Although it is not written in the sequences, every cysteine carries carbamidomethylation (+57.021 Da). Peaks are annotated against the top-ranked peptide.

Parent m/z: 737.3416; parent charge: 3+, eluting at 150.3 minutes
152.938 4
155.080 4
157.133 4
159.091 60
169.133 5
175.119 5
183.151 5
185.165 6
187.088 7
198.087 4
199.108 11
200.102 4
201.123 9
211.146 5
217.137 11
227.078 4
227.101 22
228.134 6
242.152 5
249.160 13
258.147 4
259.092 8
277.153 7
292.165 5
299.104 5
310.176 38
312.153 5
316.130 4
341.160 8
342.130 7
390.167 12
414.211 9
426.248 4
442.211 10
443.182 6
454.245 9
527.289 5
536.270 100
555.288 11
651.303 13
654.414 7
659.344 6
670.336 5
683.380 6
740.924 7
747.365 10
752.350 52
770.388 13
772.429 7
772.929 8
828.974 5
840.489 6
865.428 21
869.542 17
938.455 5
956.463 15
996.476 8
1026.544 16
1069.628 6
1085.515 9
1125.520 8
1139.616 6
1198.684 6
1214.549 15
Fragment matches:
y2 310.176
y4 536.270
y5 651.303
y6 752.350
y7 865.428
y8 996.476
y9 1125.520
b2 199.108
b4 442.211
b5 555.288
b7 770.388
b8 956.463
b9 1085.515
b10 1214.549
y2-H2O 292.165
b8-H2O 938.455
a3 228.134
int. PG 155.080
int. IS 201.123
int. EE 259.092
int. WE 316.130
int. PGW 341.160
int. DPE 342.130
int. PEY 390.167
int. TDPE 443.182
int. PGWI 454.245
imm(W) 159.091
Possible sequences:
1) TPGWISQWEEMITDPEYK (99%)
Modified residues: none; Matched intensity: 64%; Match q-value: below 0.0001; From protein: Citrate synthase (gltA, Q1LKG8); Protein's organism: Cupriavidus metallidurans; Neutral mass: 2209.003 Da

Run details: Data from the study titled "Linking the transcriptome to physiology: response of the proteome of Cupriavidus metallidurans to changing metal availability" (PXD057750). The analysed material came from Cupriavidus metallidurans CH34. The peptides result from digestion with trypsin. Spectra from Orbitrap Exploris 480, fragmentation method HCD.